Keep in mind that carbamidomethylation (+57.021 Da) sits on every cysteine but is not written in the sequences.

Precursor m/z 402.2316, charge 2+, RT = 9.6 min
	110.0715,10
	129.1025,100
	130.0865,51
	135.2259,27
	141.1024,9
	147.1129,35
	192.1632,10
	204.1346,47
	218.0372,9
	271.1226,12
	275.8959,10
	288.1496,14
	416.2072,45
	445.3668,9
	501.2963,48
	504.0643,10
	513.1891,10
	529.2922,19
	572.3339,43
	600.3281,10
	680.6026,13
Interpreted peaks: 147.1129: y1 | 204.1346: y2 | 288.1496: b2 | 416.2072: b3 | 529.2922: b4 | 600.3281: b5 | 129.1025: y1-H2O | 130.0865: y1-NH3 | 271.1226: b2-NH3 | 501.2963: a4 | 572.3339: a5
Likeliest peptide: RMQIAGK
Posterior probability: 0.99
PTMs: none
Elemental formula: C33H62N12O9S
Calculated monoisotopic mass: 802.4483 Da
Mass error: +0.4 ppm
Share of listed intensity explained: 78%
Cleavages seen: 5 of 6
Species: Mus musculus
Precursor neutral mass: 802.449 Da
Order not fixed by the main ion series: R1-M2

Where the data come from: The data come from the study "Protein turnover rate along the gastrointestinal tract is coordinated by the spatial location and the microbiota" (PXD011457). This one is from Mus musculus. Conditions of this sample: fraction: SAX fraction pH 11. Cleavage enzyme: trypsin. The fragmentation method was HCD.